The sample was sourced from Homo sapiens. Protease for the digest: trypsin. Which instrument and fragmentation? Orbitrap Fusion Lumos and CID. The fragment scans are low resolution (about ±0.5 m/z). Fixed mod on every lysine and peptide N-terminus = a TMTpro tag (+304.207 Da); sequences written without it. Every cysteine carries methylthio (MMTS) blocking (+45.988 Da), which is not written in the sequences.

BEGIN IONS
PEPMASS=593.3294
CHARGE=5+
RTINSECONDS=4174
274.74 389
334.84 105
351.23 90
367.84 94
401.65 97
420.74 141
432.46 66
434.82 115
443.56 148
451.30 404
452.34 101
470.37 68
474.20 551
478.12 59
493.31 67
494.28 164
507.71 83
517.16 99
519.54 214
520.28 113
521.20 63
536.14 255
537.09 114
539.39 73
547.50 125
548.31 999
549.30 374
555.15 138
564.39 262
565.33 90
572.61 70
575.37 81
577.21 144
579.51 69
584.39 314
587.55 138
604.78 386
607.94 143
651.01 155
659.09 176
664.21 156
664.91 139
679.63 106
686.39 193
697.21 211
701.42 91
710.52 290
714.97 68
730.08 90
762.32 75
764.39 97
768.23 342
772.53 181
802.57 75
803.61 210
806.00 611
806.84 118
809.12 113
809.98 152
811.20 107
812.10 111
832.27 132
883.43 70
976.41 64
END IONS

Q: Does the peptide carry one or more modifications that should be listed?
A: Yes. On the peptide: oxidation on M3.

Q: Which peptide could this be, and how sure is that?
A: FSM[Oxidation]PGFKGEGPDVDVNLPK - 99%

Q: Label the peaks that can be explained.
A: 451.30 y1; 548.31 y2; 274.74 y2++; 651.01 y9++; 679.63 y10++; 772.53 y12++; 539.39 b2; 686.39 b3; 710.52 b7++; 803.61 b9++; 549.30 y2 13C